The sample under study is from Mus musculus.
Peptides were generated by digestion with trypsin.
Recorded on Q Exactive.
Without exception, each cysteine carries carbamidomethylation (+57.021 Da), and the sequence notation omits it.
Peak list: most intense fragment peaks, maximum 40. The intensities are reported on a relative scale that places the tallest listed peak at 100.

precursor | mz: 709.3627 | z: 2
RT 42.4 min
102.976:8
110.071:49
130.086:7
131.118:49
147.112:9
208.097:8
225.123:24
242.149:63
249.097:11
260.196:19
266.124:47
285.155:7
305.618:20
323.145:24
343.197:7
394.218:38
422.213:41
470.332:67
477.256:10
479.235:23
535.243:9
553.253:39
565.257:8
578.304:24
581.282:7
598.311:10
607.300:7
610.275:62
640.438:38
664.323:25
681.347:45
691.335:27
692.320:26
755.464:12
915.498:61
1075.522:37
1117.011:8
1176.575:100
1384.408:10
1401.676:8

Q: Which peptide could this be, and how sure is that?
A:
1. LQTCCDK[+42.0106]PLLK | 0.99

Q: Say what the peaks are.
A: 130.09 -> y1-NH3, 147.11 -> y1, 225.12 -> b2-NH3, 242.15 -> b2, 260.20 -> y2, 343.20 -> b3, 470.33 -> y4, 640.44 -> y5, 755.46 -> y6, 915.50 -> y7, 1075.52 -> y8, 1176.58 -> y9

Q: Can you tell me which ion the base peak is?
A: m/z 1176.575 is y9: the last 9 residues (TCCDKPLLK), charge 1+.

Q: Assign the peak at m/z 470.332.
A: Assignment for m/z 470.332: y4, i.e. the last 4 residues (PLLK), charge 1+.